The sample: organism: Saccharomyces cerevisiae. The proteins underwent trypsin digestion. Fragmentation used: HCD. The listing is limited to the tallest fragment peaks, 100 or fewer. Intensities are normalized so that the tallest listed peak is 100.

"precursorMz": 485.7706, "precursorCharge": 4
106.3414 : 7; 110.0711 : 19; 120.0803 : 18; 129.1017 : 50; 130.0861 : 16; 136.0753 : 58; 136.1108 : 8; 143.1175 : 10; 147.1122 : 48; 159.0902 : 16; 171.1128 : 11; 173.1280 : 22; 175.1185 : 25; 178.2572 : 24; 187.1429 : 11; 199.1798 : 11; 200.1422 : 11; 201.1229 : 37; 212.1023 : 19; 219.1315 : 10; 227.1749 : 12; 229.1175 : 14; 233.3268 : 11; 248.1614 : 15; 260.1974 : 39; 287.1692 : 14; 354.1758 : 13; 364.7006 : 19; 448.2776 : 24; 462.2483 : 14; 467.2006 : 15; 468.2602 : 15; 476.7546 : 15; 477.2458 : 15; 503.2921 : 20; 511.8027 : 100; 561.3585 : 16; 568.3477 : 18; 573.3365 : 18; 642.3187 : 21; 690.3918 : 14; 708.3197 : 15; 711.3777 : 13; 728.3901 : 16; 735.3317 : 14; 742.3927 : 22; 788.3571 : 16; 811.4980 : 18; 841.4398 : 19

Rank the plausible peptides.
- NKEVNGYIPNHLISLTK, 0.99

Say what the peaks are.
{"immonium H": 110.0711, "y1-H2O+": 129.1017, "y1-NH3+": 130.0861, "immonium Y": 136.0753, "y1+": 147.1122, "y2+": 248.1614, "b3-H2O+": 354.1758, "y4+": 448.2776, "IPNH internal": 462.2483, "y9-NH3++": 503.2921, "y9++": 511.8027, "y5+": 561.3585, "y10++": 568.3477, "b6+": 642.3187, "b7-NH3+": 788.3571, "y7+": 811.4980}

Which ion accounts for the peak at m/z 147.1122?
The ion at m/z 147.1122 is y1+, corresponding to the last residue (K), charge 1+.

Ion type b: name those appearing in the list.
b6.

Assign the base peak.
The signal at m/z 511.8027 is annotated y9++: the last 9 residues (PNHLISLTK), charge 2+.